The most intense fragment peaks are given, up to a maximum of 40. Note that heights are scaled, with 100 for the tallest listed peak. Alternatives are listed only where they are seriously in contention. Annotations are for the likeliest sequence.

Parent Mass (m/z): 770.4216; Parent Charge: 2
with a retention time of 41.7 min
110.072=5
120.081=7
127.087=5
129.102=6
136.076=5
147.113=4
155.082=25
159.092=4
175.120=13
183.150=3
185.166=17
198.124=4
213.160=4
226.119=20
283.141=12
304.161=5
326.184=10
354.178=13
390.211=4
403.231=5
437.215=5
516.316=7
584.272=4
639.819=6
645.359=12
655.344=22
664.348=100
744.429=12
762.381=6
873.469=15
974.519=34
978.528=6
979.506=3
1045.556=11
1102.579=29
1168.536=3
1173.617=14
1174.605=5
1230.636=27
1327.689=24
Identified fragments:
664.348 → y13++
974.519 → y8+
1102.579 → y10+
1230.636 → y12+
155.082 → int PG
1327.689 → y13+
655.344 → y13-H2O++
226.119 → int PGA
185.166 → a2+
873.469 → y7+
1173.617 → y11+
354.178 → int PGAGA
175.120 → y1+
744.429 → y6+
283.141 → int PGAG
645.359 → y5+
1045.556 → y9+
516.316 → y4+
127.087 → int PG-CO
304.161 → y2+
403.231 → y3+
213.160 → b2+
Ranking:
  LVPGAGATEVELVER (0.99)
Modified residues: none
Matched intensity: 82%
Organism: Gibberella zeae

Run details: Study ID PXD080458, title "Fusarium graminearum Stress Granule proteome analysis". Organism(s): Fusarium graminearum. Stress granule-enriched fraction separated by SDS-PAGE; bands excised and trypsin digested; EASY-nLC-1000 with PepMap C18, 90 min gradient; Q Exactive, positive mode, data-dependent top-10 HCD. Experimental condition: extract: stress granule-enriched fraction. Digested with trypsin. Run on Q Exactive.